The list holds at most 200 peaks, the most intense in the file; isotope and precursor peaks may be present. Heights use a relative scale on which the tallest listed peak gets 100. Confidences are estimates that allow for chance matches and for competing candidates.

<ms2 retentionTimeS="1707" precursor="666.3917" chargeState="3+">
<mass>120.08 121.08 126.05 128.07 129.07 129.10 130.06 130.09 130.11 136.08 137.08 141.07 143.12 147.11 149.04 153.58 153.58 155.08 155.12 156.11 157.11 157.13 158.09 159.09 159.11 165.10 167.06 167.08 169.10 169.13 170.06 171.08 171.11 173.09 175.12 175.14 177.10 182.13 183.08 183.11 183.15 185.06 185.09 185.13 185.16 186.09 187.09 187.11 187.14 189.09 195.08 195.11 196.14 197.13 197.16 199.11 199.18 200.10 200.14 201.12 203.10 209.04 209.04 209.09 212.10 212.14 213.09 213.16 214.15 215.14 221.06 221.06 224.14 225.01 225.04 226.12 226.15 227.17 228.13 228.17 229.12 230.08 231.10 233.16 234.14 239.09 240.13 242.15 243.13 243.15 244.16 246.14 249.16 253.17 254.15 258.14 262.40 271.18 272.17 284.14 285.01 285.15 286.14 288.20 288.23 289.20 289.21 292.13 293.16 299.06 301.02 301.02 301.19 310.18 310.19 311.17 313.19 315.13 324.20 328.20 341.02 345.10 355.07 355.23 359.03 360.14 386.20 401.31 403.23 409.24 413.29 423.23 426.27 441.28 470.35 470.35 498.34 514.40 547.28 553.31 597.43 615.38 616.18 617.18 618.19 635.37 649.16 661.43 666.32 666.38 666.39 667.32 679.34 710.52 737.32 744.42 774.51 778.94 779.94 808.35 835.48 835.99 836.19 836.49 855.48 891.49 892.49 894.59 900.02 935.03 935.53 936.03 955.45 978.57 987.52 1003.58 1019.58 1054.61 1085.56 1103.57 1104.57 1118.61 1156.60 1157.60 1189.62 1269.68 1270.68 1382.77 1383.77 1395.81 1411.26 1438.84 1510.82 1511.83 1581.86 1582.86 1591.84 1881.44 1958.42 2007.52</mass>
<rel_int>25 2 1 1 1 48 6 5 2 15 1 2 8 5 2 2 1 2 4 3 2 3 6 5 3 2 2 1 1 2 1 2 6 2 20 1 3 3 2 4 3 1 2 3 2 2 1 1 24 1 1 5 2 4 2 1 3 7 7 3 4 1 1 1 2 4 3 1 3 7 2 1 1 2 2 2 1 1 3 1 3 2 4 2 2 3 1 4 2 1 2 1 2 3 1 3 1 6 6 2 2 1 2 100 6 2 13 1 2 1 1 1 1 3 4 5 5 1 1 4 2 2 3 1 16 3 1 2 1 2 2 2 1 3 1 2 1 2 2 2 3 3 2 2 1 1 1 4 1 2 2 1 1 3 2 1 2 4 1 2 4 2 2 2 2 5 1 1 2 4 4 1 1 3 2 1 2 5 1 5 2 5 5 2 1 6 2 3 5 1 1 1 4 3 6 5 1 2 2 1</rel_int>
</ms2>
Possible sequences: {"KAQLLALRPDFEIVDLR": "firm"}
Modifications: none
Molecular formula: C91H153N25O25
Share of listed intensity explained: 36%
Organism: Kuenenia stuttgartiensis
Measured neutral mass: 1996.153 Da
Residues the ladder does not order: L5-R8, P9-D10, I13-V14
Interpreted peaks: y_1 +R (175.12) | y_2 +L (288.20) | y_3 +D (403.23) | y_5 +IV (615.38) | y_6 +E (744.42) | y_7 +F (891.49) | y_9 +PD (1103.57) | y_13 2+ (778.94) | y_14 2+ +L (835.48) | y_16 2+ +AQ (935.03) | b_2 +KA (200.14) | b_3 +Q (328.20) | b_4 +L (441.28) | b_8 (894.59) | b_12 (1382.77) | b_15 2+ +IVD (855.48) | y_1-H2O (157.11) | y_1-NH3 (158.09) | y_2-NH3 (271.18) | y_3-NH3 (386.20) | y_9-H2O (1085.56) | b_2-H2O (182.13) | b_2-NH3 (183.11) | b_3-H2O (310.19) | b_3-NH3 (311.17) | b_4-H2O 2+ (212.14) | a_4 (413.29) | int AQL (313.19) | int QLL (355.23) | int AQLL (426.27) | imm(F) (120.08) | imm(F) 13C (121.08) | y_2 13C (289.21) | y_14 2+ 13C (835.99) | y_14 2+ 13C2 (836.49) | y_7 13C (892.49) | y_16 2+ 13C (935.53) | y_16 2+ 13C2 (936.03) | y_9 13C (1104.57)

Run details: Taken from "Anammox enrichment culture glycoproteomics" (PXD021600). Species in the dataset: Candidatus Kuenenia stuttgartensis and Candidatus Brocadia sapporoensis. Conditions of this sample: material: enrichment culture biomass. Protease for the digest: trypsin. Peptides were fragmented with HCD and the spectra were recorded on Q Exactive.